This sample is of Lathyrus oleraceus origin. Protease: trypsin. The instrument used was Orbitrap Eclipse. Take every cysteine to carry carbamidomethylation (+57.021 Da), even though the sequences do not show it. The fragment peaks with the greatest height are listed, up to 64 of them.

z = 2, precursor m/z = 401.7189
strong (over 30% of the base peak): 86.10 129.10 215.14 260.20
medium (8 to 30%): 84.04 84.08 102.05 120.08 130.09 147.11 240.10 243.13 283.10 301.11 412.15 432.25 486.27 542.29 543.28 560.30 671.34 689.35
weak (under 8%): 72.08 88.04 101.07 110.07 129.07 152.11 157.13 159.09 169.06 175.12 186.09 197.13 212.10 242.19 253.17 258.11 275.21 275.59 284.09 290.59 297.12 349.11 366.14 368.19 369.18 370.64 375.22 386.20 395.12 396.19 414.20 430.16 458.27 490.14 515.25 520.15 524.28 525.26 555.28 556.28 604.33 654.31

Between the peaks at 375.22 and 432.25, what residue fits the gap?
It works out to 57.03, which fits glycine (G) (residue mass 57.02).

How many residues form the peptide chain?
Its length is 7 residues.

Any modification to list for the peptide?
No, none to report.

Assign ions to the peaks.
y1 147.11; y2 260.20; y3 375.22; y4 432.25; y5 560.30; y6 689.35; b2 243.13; y1-H2O 129.10; y1-NH3 130.09; y2-H2O 242.19; y5-H2O 542.29; y5-NH3 543.28; y6-H2O 671.34; a2 215.14; internal-QG 186.09; internal-EQ-H2O 240.10; internal-EQ 258.11; internal-QGD 301.11; internal-QGDL 414.20; internal-EQGD 430.16; imm. E-H2O 84.04; imm. K-NH3 84.08; imm. L/I 86.10; imm. D 88.04; imm. Q 101.07; imm. E 102.05

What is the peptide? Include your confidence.
LEQGDLK
Certainty: 99%

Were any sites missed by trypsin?
No missed sites.

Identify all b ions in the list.
b2.

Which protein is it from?
Protein ACTIVITY OF BC1 COMPLEX KINASE 8 (KIW84_071400, A0A9D4VIQ1, Pisum sativum), residues 660 to 666 (shared; other genes: 1).

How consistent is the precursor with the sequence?
A theoretical m/z of 401.7189 puts the error at 0.0 ppm.